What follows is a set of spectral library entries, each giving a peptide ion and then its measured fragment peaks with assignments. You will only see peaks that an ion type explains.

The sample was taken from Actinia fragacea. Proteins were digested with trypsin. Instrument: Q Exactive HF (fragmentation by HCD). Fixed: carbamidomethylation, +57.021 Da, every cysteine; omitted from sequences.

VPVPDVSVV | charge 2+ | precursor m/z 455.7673
118.087 100 y1
169.134 18 a2
197.129 53 b2
217.155 16 y2
296.197 20 b3
312.155 47 int(VPD)
399.188 25 int(PDVS)
490.264 6 b5-18
498.256 10 int(PDVSV)
508.276 29 b5
607.342 11 b6
615.328 7 y6
676.365 47 b7-18
694.374 20 b7
Certainty: 99%

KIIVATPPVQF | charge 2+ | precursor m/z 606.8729
101.072 55 imm. Q
120.081 100 imm. F
166.087 49 y1
242.186 6 b2
276.135 100 y2-18
277.119 78 y2-17
284.196 5 int(IVA)
294.145 26 y2
294.182 22 int(PPV)
304.711 5 b6-18(2+)
325.187 16 int(PVQ)
337.260 6 b3-18
353.237 25 b7-18(2+)
355.271 11 b3
362.242 18 b7(2+)
385.244 12 int(IVAT)
395.229 5 int(TPPV)
422.240 39 int(PPVQ)
426.344 5 a4
454.339 12 b4
473.240 5 y4-17
490.266 9 y4
497.380 7 a5
525.376 21 b5
570.291 10 y5-17
587.319 81 y5
598.427 17 a6
626.423 91 b6
705.466 9 b7-18
723.476 21 b7
891.597 6 a9
901.585 12 b9-18
919.597 32 b9
Certainty: 99%